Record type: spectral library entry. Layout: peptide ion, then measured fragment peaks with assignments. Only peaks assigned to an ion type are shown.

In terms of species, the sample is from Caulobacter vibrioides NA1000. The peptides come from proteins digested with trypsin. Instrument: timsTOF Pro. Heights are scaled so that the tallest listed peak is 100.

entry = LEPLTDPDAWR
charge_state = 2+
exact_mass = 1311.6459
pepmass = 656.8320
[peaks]
284.1269=1 [int. PDA] 312.1899=3 [a_3]
314.1364=2 [int. TDP] 340.1806=2 [b_3]
432.2301=2 [y_3] 526.7611=6 [y_9-H2O++]
600.2907=2 [y_10++] 644.3149=33 [y_5]
748.3980=23 [b_7-H2O] 759.3447=8 [y_6]
860.3954=39 [y_7] 973.4785=4 [y_8]
1070.5261=100 [y_9]
$$$$
Match confidence: 99%

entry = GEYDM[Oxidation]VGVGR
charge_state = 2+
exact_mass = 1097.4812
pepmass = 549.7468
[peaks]
332.1214=9 [b_3-H2O] 362.1385=18 [int. DM[Oxidation]V]
371.2010=12 [y_4-NH3] 388.2297=83 [y_4]
426.1364=16 [int. YDM[Oxidation]] 465.1629=37 [b_4]
487.2984=74 [y_5] 512.2324=9 [y_9-H2O++]
517.7484=7 [parent-CH4SO++] 525.2033=14 [int. YDM[Oxidation]V]
570.3343=30 [y_6-CH4SO] 594.1832=12 [b_5-H2O]
634.3384=72 [y_6] 683.2730=29 [a_6]
685.3678=48 [y_7-CH4SO] 711.2645=21 [b_6]
749.3635=100 [y_7] 848.4265=21 [y_8-CH4SO]
849.4229=22 [y_8-CH4SO 13C] 912.4309=45 [y_8]
$$$$
Match confidence: 99%

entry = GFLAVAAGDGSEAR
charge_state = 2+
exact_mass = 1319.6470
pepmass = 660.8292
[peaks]
205.0940=3 [b_2] 246.1588=1 [y_2]
300.1702=2 [b_3-H2O] 313.1885=1 [int. AVAA]
318.1793=28 [b_3] 332.1964=2 [int. FLA]
361.2223=4 [a_4] 375.2021=8 [y_3]
389.2180=42 [b_4] 417.1978=2 [y_9++]
460.2916=16 [a_5] 462.2369=3 [y_4]
470.2705=1 [b_5-H2O] 488.2854=23 [b_5]
493.2401=1 [y_11-H2O++] 519.2530=16 [y_5]
531.3256=9 [a_6] 559.3233=16 [b_6]
630.3605=17 [b_7] 634.2763=13 [y_6]
691.3000=69 [y_7] 762.3371=56 [y_8]
802.4087=2 [b_9] 833.3720=100 [y_9]
914.4210=2 [y_10-H2O] 932.4424=41 [y_10]
1003.4767=28 [y_11] 1116.5668=10 [y_12]
$$$$
Match confidence: 99%